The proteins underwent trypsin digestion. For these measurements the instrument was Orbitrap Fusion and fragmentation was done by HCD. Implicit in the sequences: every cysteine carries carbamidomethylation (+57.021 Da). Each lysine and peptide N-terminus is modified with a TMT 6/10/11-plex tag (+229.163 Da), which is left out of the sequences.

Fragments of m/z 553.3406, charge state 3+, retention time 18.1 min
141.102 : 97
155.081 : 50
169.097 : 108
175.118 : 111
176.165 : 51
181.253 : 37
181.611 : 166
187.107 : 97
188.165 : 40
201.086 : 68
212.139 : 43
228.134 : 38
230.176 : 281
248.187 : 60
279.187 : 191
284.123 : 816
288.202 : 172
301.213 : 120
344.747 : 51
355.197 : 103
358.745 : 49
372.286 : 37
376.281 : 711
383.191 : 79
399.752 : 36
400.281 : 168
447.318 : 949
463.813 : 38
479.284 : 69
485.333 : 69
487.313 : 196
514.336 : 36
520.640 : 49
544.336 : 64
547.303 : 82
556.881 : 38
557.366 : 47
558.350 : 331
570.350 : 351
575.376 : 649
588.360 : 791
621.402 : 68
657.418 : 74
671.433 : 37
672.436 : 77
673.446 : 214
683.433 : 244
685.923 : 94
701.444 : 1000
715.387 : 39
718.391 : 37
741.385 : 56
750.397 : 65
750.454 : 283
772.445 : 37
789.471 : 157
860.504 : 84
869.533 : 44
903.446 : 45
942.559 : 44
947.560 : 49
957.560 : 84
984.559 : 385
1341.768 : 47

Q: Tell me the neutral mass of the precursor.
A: (m/z − 1.00728) × 3 = 1657.000 Da.

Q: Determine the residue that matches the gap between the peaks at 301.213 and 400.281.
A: It works out to 99.068, which fits valine (V) (residue mass 99.068).

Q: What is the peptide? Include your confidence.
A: AVSTLPADVQAK
Conf.: confident, 99%

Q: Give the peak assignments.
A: internal PA-28 at 141.102, internal PA at 169.097, internal VS at 187.107, internal VQ at 228.134, b1 at 301.213, a2 at 372.286, y1 at 376.281, b2 at 400.281, y2 at 447.318, y7^2 at 479.284, b3 at 487.313, y3-18 at 557.366, y3-17 at 558.350, b4-18 at 570.350, y3 at 575.376, b4 at 588.360, y4-17 at 657.418, a5 at 673.446, b5-18 at 683.433, b5 at 701.444, y5-17 at 772.445, y5 at 789.471, y6 at 860.504, b7 at 869.533, y7 at 957.560, b8 at 984.559

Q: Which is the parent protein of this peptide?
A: Cell division protein DamX (damX, Q8X826), residues 402 to 413.

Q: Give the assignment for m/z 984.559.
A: The signal at m/z 984.559 corresponds to b8, namely the first 8 residues (AVSTLPAD), charge 1+.